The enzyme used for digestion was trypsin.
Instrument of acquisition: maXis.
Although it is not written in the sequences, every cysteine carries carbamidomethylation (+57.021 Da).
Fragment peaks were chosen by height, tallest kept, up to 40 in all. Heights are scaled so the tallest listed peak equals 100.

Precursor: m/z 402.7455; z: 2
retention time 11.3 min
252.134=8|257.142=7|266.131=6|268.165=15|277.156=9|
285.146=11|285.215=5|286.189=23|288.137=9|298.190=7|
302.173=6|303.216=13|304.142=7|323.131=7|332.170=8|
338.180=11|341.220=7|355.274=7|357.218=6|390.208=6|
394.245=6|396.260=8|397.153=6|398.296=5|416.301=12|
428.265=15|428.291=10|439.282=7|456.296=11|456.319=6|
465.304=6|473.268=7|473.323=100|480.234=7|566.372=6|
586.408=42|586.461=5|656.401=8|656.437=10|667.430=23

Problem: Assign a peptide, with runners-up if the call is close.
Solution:
1. M[Oxidation]ALGIKR | 0.95

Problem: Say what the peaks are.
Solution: y2 +KR (303.216); y3 +I (416.301); y4 +G (473.323); y5 +L (586.408); b3 +M[Oxidation]AL (332.170); y2-NH3 (286.189); y4-NH3 (456.296); b6-CH4SO (566.372)